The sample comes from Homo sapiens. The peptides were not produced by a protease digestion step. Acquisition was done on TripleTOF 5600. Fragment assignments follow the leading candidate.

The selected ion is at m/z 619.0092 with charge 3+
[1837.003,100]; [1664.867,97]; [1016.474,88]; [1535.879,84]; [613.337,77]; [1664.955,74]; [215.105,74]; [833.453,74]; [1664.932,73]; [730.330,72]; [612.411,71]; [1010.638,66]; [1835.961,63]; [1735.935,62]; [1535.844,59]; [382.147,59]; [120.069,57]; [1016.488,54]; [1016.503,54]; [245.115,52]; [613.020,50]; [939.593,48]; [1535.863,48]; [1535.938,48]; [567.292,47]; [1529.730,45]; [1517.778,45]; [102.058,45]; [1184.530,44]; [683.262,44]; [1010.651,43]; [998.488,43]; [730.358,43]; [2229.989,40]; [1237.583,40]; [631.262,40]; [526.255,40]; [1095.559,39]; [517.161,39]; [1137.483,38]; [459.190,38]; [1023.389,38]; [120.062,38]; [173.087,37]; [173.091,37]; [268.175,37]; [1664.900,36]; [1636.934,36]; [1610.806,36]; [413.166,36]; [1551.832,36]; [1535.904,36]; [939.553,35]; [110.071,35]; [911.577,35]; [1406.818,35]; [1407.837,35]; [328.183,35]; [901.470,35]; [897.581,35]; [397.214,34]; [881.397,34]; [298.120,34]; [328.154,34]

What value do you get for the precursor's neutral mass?
1854.006 Da, i.e. (m/z − 1.00728) × 3.

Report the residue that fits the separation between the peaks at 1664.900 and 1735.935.
The gap equals 71.035 and corresponds to alanine (A), which has a residue mass of 71.037.

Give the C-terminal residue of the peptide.
That is threonine (T).

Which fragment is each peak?
173.091 y2-H2O | 215.105 b2 | 328.183 b3 | 613.337 parent-NH3³⁺ | 631.262 y6-H2O | 730.330 y7-H2O | 939.593 b8 | 1010.638 b9 | 1406.818 b13 | 1535.863 b14 | 1664.900 b15 | 1735.935 b16

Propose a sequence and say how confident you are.
[Acetyl]-ATLKEKLIAPVAEEEAT, confident

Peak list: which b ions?
b2, b3, b8, b9, b13, b14, b15 and b16.

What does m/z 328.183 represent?
The identity of the m/z 328.183 peak is b3: the first 3 residues (ATL), charge 1+.